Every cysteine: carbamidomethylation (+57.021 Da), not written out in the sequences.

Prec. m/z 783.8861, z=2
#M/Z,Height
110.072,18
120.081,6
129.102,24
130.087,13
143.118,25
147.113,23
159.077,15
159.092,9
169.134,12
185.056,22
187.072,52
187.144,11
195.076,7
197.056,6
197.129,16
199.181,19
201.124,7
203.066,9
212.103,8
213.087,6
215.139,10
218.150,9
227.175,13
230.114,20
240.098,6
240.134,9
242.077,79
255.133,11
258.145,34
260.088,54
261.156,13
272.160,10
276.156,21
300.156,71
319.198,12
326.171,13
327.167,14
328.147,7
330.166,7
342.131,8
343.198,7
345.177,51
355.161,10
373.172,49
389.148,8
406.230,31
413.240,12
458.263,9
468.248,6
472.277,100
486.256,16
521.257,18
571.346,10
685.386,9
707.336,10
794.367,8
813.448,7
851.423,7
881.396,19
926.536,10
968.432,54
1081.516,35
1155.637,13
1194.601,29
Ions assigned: 147.113: y1; 218.150: y2; 319.198: y3; 406.230: y4; 521.257: y5; 707.336: y6; 794.367: y7; 881.396: y8; 968.432: y9; 1081.516: y10; 1194.601: y11; 203.066: b2; 260.088: b3; 373.172: b4; 486.256: b5; 129.102: y1-H2O; 130.087: y1-NH3; 201.124: y2-NH3; 185.056: b2-H2O; 242.077: b3-H2O; 355.161: b4-H2O; 468.248: b5-H2O; 345.177: a4; 458.263: a5; 199.181: IL-CO internal; 227.175: IL internal; 240.134: SGI-H2O internal; 258.145: SGI internal; 389.148: SWD internal; 159.092: imm W
Candidate: DSGILLSSSWDSTAK - 0.99
Mods: none
Formula: C67H107N17O26
Precursor mass error: +0.2 ppm
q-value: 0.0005
Measured neutral mass: 1565.758 Da

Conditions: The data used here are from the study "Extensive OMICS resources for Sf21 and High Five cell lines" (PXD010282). Species in the dataset: Spodoptera frugiperda and Trichoplusia ni. Conditions of this sample: strain: Sf21; material: cells; extract: tryptic peptides, high pH reversed-phase prefractionated; method: MaxQuant Andromeda peak list, HCD FTMS. Proteins were proteolysed with trypsin. Note that fragments of known charge are reported as if singly charged.